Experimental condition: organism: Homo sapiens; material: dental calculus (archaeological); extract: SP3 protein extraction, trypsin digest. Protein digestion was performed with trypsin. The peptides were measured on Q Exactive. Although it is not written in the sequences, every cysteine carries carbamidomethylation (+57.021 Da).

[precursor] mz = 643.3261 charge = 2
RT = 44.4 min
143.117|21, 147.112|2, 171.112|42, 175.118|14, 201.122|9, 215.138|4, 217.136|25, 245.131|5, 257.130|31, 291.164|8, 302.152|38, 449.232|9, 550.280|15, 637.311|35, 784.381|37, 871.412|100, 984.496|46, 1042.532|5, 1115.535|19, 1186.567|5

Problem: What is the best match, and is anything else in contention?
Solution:
1. VAMLSFSTGTSGK [99%]

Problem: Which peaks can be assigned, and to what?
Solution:
871.412: y9
984.496: y10
171.112: b2
302.152: b3
784.381: y8
637.311: y7
217.136: internal-ML-CO
143.117: a2
1115.535: y11
550.280: y6
449.232: y5
201.122: internal-LS
291.164: y3
245.131: internal-ML
1186.567: y12
147.112: y1

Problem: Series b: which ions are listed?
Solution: b2 and b3.